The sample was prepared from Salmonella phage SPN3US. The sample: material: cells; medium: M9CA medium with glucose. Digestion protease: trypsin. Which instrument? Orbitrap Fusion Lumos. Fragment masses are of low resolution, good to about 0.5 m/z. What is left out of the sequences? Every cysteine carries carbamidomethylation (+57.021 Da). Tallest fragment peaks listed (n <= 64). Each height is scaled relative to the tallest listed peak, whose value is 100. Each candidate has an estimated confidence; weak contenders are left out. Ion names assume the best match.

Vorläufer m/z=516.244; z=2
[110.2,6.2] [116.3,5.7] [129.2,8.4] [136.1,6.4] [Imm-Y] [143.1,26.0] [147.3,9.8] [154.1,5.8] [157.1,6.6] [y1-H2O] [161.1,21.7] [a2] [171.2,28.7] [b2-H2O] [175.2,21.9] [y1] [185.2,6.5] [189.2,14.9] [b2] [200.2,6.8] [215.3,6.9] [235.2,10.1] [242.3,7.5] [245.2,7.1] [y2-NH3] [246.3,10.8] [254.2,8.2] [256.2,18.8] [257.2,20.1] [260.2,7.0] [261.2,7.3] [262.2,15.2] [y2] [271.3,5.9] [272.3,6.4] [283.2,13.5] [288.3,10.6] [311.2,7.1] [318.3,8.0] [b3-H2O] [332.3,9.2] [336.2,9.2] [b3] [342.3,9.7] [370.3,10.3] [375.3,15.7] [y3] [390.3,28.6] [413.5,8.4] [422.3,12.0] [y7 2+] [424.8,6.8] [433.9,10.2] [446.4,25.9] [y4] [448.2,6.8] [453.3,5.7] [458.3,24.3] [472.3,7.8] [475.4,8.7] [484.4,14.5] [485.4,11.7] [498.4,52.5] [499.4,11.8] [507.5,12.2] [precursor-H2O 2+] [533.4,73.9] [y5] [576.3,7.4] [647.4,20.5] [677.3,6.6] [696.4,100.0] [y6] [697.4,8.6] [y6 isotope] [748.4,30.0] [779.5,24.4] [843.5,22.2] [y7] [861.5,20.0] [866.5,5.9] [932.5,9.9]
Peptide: TSM(ox)YSAISR
Match confidence: 0.99
Other candidates: -
Modified residues: oxidation on M3; Molecular formula: C42H70N12O16S; Calculated monoisotopic mass: 1030.4753 Da; Bond coverage: 7 of 8; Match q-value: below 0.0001; Protein match: Uncharacterized protein (SPN3US_0070, G5DEG3); Residues: 72-80; Protein's organism: Salmonella phage; Measured neutral mass: 1030.473 Da; Order taken from the database: T1-S2